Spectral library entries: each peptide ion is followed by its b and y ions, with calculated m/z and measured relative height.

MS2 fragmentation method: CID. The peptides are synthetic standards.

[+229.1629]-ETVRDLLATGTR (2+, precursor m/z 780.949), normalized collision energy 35
pic 333.188 / 3 y(3)
pic 359.213 / 10 b(1)
pic 434.236 / 6 y(4)
pic 460.260 / 7 b(2)
pic 472.274 / 3 b(6)^2
pic 501.788 / 1 y(9)^2
pic 505.273 / 7 y(5)
pic 528.816 / 1 b(7)^2
pic 551.322 / 4 y(10)^2
pic 559.329 / 6 b(3)
pic 564.335 / 4 b(8)^2
pic 601.846 / 78 y(11)^2
pic 614.859 / 4 b(9)^2
pic 618.357 / 7 y(6)
pic 643.369 / 7 b(10)^2
pic 693.893 / 25 b(11)^2
pic 715.430 / 19 b(4)
pic 731.441 / 100 y(7)
pic 830.457 / 78 b(5)
pic 846.468 / 31 y(8)
pic 943.541 / 6 b(6)
pic 1002.569 / 1 y(9)
pic 1056.625 / 7 b(7)
pic 1127.662 / 9 b(8)
pic 1202.685 / 4 y(11)
pic 1228.710 / 4 b(9)
pic 1285.731 / 3 b(10)
pic 1386.779 / 15 b(11)

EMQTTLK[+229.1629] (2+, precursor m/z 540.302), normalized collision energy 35
pic 376.276 / 100 y(1)
pic 389.149 / 5 b(3)
pic 410.260 / 14 y(5)^2
pic 475.781 / 3 y(6)^2
pic 489.360 / 78 y(2)
pic 490.197 / 27 b(4)
pic 590.407 / 22 y(3)
pic 591.244 / 23 b(5)
pic 691.455 / 20 y(4)
pic 704.328 / 20 b(6)
pic 819.514 / 3 y(5)

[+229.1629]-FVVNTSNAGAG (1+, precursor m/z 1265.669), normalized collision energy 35
pic 377.239 / 9 b(1)
pic 476.210 / 27 y(6)
pic 575.375 / 34 b(3)
pic 689.418 / 33 b(4)
pic 790.369 / 31 y(9)
pic 877.498 / 23 b(6)
pic 991.541 / 60 b(7)
pic 1062.578 / 100 b(8)
pic 1119.600 / 55 b(9)
pic 1190.637 / 87 b(10)

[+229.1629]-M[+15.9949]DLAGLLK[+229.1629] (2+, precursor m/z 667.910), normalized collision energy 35
pic 376.276 / 75 y(1)
pic 377.206 / 28 b(1)
pic 489.360 / 41 y(2)
pic 492.233 / 76 b(2)
pic 602.444 / 25 y(3)
pic 605.317 / 32 b(3)
pic 676.354 / 12 b(4)
pic 730.502 / 30 y(5)
pic 733.375 / 6 b(5)
pic 843.586 / 100 y(6)
pic 846.459 / 24 b(6)
pic 958.613 / 44 y(7)
pic 959.543 / 32 b(7)

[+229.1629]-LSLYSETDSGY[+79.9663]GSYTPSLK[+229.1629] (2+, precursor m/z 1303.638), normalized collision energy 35
pic 376.276 / 13 y(1)
pic 430.286 / 9 b(2)
pic 489.360 / 10 y(2)
pic 543.370 / 13 b(3)
pic 576.392 / 5 y(3)
pic 673.445 / 66 y(4)
pic 691.334 / 2 y(10)^2
pic 706.434 / 21 b(4)
pic 774.492 / 22 y(5)
pic 792.363 / 1 y(12)^2
pic 793.466 / 8 b(5)
pic 842.887 / 4 y(13)^2
pic 907.408 / 8 y(14)^2
pic 922.508 / 25 b(6)
pic 937.556 / 12 y(6)
pic 950.924 / 5 y(15)^2
pic 1023.556 / 13 b(7)
pic 1024.588 / 10 y(7)
pic 1032.456 / 3 y(16)^2
pic 1081.609 / 20 y(8)
pic 1088.998 / 6 y(17)^2
pic 1132.514 / 5 y(18)^2
pic 1138.583 / 100 b(8)
pic 1225.615 / 28 b(9)
pic 1282.636 / 13 b(10)
pic 1324.639 / 4 y(9)
pic 1381.660 / 14 y(10)
pic 1468.692 / 55 y(11)
pic 1525.666 / 12 b(11)
pic 1582.688 / 5 b(12)
pic 1583.719 / 8 y(12)
pic 1669.720 / 3 b(13)
pic 1684.767 / 12 y(13)
pic 1813.809 / 4 y(14)
pic 1832.783 / 5 b(14)
pic 1900.841 / 9 y(15)
pic 1933.831 / 9 b(15)